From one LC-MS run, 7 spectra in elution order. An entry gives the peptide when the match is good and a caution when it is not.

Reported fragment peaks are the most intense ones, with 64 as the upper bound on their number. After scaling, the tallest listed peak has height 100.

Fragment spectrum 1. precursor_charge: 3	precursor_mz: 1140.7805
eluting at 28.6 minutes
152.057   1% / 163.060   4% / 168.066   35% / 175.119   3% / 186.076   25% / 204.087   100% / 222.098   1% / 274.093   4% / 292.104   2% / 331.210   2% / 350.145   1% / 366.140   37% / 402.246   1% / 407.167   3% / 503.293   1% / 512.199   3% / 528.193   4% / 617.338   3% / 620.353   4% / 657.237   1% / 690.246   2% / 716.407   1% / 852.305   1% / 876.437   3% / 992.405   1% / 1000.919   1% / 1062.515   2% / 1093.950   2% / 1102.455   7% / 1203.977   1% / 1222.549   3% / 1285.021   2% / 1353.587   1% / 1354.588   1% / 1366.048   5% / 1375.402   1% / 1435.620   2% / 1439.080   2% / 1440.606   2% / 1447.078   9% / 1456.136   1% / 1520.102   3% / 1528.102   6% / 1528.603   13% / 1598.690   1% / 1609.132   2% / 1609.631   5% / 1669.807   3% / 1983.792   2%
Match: QC[Carbamidomethyl]NGTSMC[Carbamidomethyl]WC[Carbamidomethyl]VNTAGVR, glycosylated (about 1420 Da of glycan, composition uncertain) (prob. 0.90)
Peak assignments:
152.057   1% = none / 163.060   4% = none / 168.066   35% = HexNAc-2H2O / 175.119   3% = y1 / 186.076   25% = HexNAc-H2O / 204.087   100% = HexNAc / 222.098   1% = none / 274.093   4% = none / 292.104   2% = none / 331.210   2% = y3 / 350.145   1% = none / 366.140   37% = HexHexNAc / 402.246   1% = y4 / 407.167   3% = none / 503.293   1% = y5 / 512.199   3% = none / 528.193   4% = Hex2HexNAc / 617.338   3% = y6 / 620.353   4% = none / 657.237   1% = none / 690.246   2% = none / 716.407   1% = y7 / 852.305   1% = none / 876.437   3% = y8 / 992.405   1% = none / 1000.919   1% = Y0^2+ / 1062.515   2% = y9 / 1093.950   2% = none / 1102.455   7% = Y1^2+ / 1203.977   1% = none / 1222.549   3% = y10 / 1285.021   2% = Y3^2+ / 1353.587   1% = y11 / 1354.588   1% = y11 isotope / 1366.048   5% = Y4^2+ / 1375.402   1% = none / 1435.620   2% = none / 1439.080   2% = none / 1440.606   2% = none / 1447.078   9% = Y5^2+ / 1456.136   1% = none / 1520.102   3% = none / 1528.102   6% = none / 1528.603   13% = none / 1598.690   1% = y14 / 1609.132   2% = none / 1609.631   5% = none / 1669.807   3% = none / 1983.792   2% = none

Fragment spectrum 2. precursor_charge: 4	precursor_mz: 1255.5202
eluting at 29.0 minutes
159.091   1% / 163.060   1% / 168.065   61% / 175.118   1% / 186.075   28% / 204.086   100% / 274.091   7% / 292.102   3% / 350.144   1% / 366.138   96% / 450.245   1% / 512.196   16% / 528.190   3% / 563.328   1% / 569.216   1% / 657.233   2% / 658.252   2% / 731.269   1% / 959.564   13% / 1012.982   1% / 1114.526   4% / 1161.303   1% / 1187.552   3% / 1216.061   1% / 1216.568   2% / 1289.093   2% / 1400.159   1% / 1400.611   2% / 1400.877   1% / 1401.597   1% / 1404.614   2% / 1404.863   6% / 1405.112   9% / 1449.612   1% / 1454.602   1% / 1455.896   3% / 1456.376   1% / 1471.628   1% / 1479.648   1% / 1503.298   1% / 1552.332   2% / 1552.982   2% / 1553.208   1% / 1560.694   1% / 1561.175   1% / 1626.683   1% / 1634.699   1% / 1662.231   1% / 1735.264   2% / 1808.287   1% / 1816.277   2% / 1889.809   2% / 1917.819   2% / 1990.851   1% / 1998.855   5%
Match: SSC[Carbamidomethyl]GKEN[Glycan:HexNAc7Hex7Fuc1NeuAc1]TSDPSLVIAFGR isolated at M+1 (prob. 0.90)
Peak assignments:
159.091   1% = none / 163.060   1% = none / 168.065   61% = HexNAc-2H2O / 175.118   1% = y1 / 186.075   28% = HexNAc-H2O / 204.086   100% = HexNAc / 274.091   7% = NeuAc-H2O / 292.102   3% = NeuAc / 350.144   1% = none / 366.138   96% = HexHexNAc / 450.245   1% = y4 / 512.196   16% = HexHexNAcFuc / 528.190   3% = Hex2HexNAc / 563.328   1% = y5 / 569.216   1% = none / 657.233   2% = HexHexNAcNeuAc / 658.252   2% = none / 731.269   1% = none / 959.564   13% = y9 / 1012.982   1% = Y0^2+ / 1114.526   4% = Y1^2+ / 1161.303   1% = none / 1187.552   3% = Y1+Fuc^2+ / 1216.061   1% = Y2^2+ / 1216.568   2% = Y2^2+ isotope / 1289.093   2% = Y2+Fuc^2+ / 1400.159   1% = none / 1400.611   2% = none / 1400.877   1% = none / 1401.597   1% = none / 1404.614   2% = none / 1404.863   6% = none / 1405.112   9% = none / 1449.612   1% = none / 1454.602   1% = none / 1455.896   3% = none / 1456.376   1% = none / 1471.628   1% = none / 1479.648   1% = none / 1503.298   1% = none / 1552.332   2% = none / 1552.982   2% = none / 1553.208   1% = none / 1560.694   1% = none / 1561.175   1% = none / 1626.683   1% = none / 1634.699   1% = none / 1662.231   1% = none / 1735.264   2% = none / 1808.287   1% = none / 1816.277   2% = none / 1889.809   2% = none / 1917.819   2% = none / 1990.851   1% = none / 1998.855   5% = none

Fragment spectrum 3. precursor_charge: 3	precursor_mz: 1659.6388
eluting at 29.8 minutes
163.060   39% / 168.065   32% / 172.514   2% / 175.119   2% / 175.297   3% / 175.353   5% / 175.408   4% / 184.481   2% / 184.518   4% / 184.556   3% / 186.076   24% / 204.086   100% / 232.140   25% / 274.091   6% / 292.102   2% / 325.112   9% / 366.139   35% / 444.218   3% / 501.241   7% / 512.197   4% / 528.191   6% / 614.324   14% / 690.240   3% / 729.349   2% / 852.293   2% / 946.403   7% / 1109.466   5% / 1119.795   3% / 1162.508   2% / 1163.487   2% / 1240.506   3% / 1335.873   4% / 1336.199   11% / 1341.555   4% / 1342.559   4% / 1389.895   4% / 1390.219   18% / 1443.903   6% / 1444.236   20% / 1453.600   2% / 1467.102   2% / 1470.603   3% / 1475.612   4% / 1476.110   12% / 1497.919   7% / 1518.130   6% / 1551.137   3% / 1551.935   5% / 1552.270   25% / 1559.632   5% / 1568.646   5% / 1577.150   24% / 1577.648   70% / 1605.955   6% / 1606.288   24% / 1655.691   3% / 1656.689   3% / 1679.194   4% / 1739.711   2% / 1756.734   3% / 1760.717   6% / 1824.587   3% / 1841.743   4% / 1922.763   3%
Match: none found

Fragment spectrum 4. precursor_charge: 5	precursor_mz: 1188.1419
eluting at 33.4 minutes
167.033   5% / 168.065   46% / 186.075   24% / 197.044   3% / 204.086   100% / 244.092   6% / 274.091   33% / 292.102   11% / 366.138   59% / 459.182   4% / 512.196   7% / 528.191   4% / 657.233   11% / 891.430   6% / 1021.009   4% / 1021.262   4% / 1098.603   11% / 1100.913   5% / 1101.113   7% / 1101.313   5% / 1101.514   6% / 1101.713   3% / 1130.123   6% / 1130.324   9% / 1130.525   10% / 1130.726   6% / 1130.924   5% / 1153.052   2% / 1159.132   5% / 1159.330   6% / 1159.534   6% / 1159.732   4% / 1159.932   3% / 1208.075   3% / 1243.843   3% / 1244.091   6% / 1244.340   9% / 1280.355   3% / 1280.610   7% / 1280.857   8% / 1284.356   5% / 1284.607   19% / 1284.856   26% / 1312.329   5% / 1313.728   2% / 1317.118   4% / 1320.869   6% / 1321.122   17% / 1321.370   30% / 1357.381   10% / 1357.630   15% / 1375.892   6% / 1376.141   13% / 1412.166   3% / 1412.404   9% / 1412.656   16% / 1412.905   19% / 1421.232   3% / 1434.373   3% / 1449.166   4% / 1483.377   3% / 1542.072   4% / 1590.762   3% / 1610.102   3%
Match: none found

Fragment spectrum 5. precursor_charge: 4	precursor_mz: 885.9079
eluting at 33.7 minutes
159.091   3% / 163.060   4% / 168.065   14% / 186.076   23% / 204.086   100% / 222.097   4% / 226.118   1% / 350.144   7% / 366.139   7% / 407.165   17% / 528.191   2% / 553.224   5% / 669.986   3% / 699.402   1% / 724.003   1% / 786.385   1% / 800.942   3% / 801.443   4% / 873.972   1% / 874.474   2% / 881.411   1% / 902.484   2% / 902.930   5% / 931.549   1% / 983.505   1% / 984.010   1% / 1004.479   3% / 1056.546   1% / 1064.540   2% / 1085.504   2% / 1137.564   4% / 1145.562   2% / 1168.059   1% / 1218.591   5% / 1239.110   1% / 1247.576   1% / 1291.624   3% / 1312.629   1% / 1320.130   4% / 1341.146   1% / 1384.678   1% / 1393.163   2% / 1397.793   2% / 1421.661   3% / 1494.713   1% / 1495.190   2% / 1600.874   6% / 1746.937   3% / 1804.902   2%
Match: unassigned

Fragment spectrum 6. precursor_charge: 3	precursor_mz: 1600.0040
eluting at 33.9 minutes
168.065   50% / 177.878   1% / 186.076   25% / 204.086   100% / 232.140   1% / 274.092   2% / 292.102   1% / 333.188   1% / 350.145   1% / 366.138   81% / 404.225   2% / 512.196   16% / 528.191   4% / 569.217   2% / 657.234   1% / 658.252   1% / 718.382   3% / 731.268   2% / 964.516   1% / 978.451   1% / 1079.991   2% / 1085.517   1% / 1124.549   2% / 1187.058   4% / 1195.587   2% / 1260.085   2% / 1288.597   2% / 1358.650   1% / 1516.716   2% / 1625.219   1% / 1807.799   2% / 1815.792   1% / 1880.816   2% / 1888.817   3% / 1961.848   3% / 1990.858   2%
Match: ITPNNN[Glycan:HexNAc6Hex6Fuc1NeuAc1]GTYAC[Carbamidomethyl]FVSNLATGR (prob. 0.90)
Peak assignments:
168.065   50% = HexNAc-2H2O / 177.878   1% = none / 186.076   25% = HexNAc-H2O / 204.086   100% = HexNAc / 232.140   1% = y2 / 274.092   2% = NeuAc-H2O / 292.102   1% = NeuAc / 333.188   1% = y3 / 350.145   1% = none / 366.138   81% = HexHexNAc / 404.225   2% = y4 / 512.196   16% = HexHexNAcFuc / 528.191   4% = Hex2HexNAc / 569.217   2% = none / 657.234   1% = HexHexNAcNeuAc / 658.252   1% = none / 718.382   3% = y7 / 731.268   2% = none / 964.516   1% = y9 / 978.451   1% = y18^2+ / 1079.991   2% = none / 1085.517   1% = Y0^2+ / 1124.549   2% = y10 / 1187.058   4% = Y1^2+ / 1195.587   2% = y11 / 1260.085   2% = Y1+Fuc^2+ / 1288.597   2% = Y2^2+ / 1358.650   1% = y12 / 1516.716   2% = y14 / 1625.219   1% = none / 1807.799   2% = none / 1815.792   1% = none / 1880.816   2% = none / 1888.817   3% = none / 1961.848   3% = none / 1990.858   2% = none

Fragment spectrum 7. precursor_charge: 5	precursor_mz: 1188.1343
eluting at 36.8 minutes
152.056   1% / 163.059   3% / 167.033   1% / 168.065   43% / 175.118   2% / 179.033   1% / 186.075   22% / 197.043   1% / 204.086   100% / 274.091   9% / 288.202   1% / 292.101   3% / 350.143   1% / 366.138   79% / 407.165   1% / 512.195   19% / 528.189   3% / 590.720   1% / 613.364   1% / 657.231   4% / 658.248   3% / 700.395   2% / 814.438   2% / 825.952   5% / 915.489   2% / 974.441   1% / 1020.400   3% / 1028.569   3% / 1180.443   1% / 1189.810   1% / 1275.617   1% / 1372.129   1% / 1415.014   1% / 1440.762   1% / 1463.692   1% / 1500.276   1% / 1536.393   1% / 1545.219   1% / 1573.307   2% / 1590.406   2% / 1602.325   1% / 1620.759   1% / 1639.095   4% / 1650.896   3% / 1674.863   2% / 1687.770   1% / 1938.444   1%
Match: RSNYTPITNVPPEVTVLTNSPVELR plus an N-glycan near 3139 Da; its composition is open, taking the precursor as the M+1 isotope peak (prob. 0.90)
Peak assignments:
152.056   1% = none / 163.059   3% = none / 167.033   1% = none / 168.065   43% = HexNAc-2H2O / 175.118   2% = y1 / 179.033   1% = none / 186.075   22% = HexNAc-H2O / 197.043   1% = none / 204.086   100% = HexNAc / 274.091   9% = NeuAc-H2O / 288.202   1% = y2 / 292.101   3% = NeuAc / 350.143   1% = none / 366.138   79% = HexHexNAc / 407.165   1% = none / 512.195   19% = HexHexNAcFuc / 528.189   3% = Hex2HexNAc / 590.720   1% = none / 613.364   1% = y5 / 657.231   4% = HexHexNAcNeuAc / 658.248   3% = none / 700.395   2% = y6 / 814.438   2% = y7 / 825.952   5% = y15^2+ / 915.489   2% = y8 / 974.441   1% = none / 1020.400   3% = none / 1028.569   3% = y9 / 1180.443   1% = none / 1189.810   1% = none / 1275.617   1% = none / 1372.129   1% = none / 1415.014   1% = none / 1440.762   1% = none / 1463.692   1% = none / 1500.276   1% = Y1^2+ / 1536.393   1% = none / 1545.219   1% = none / 1573.307   2% = Y1+Fuc^2+ / 1590.406   2% = none / 1602.325   1% = none / 1620.759   1% = none / 1639.095   4% = none / 1650.896   3% = y15 / 1674.863   2% = none / 1687.770   1% = none / 1938.444   1% = none

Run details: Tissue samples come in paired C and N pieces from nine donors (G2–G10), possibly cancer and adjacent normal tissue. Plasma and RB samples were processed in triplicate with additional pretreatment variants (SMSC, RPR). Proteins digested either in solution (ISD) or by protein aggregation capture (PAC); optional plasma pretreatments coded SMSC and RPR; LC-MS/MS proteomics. Proteolysis: trypsin. For these spectra the fragmentation method was HCD.